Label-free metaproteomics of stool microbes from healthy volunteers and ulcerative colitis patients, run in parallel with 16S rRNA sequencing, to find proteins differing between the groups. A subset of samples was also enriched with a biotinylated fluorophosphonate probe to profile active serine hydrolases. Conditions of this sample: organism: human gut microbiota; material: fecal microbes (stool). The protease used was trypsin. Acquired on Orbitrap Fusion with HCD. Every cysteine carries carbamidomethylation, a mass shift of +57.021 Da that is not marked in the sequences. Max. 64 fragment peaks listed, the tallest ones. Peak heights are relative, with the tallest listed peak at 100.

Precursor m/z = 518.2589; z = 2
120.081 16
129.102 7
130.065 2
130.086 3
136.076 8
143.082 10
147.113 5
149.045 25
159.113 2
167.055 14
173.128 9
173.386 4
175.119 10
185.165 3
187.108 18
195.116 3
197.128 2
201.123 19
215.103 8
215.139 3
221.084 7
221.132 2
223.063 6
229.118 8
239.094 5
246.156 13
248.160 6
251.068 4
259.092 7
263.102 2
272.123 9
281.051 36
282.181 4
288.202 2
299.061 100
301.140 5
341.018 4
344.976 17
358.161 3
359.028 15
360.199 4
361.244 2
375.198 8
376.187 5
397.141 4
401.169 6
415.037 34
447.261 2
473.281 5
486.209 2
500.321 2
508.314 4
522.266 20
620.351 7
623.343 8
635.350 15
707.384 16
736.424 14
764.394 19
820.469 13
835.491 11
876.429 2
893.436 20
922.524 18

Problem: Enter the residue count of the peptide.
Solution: Residue count: 8.

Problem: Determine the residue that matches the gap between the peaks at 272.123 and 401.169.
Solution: Taking the difference yields 129.046, in agreement with glutamate (E), residue mass 129.043.

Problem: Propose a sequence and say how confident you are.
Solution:
* [+43.0058]-VEELFEAR (prob. 0.90)

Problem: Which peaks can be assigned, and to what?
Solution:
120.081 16 imm F
129.102 7 unassigned
130.065 2 unassigned
130.086 3 unassigned
136.076 8 unassigned
143.082 10 b1
147.113 5 unassigned
149.045 25 unassigned
159.113 2 unassigned
167.055 14 unassigned
173.128 9 unassigned
173.386 4 unassigned
175.119 10 y1
185.165 3 unassigned
187.108 18 unassigned
195.116 3 unassigned
197.128 2 unassigned
201.123 19 unassigned
215.103 8 unassigned
215.139 3 unassigned
221.084 7 unassigned
221.132 2 unassigned
223.063 6 unassigned
229.118 8 unassigned
239.094 5 unassigned
246.156 13 y2
248.160 6 unassigned
251.068 4 unassigned
259.092 7 unassigned
263.102 2 unassigned
272.123 9 b2
281.051 36 unassigned
282.181 4 unassigned
288.202 2 unassigned
299.061 100 unassigned
301.140 5 unassigned
341.018 4 unassigned
344.976 17 unassigned
358.161 3 unassigned
359.028 15 unassigned
360.199 4 unassigned
361.244 2 unassigned
375.198 8 y3
376.187 5 unassigned
397.141 4 unassigned
401.169 6 b3
415.037 34 unassigned
447.261 2 unassigned
473.281 5 unassigned
486.209 2 unassigned
500.321 2 unassigned
508.314 4 unassigned
522.266 20 y4
620.351 7 unassigned
623.343 8 unassigned
635.350 15 y5
707.384 16 unassigned
736.424 14 unassigned
764.394 19 y6
820.469 13 unassigned
835.491 11 unassigned
876.429 2 unassigned
893.436 20 y7
922.524 18 unassigned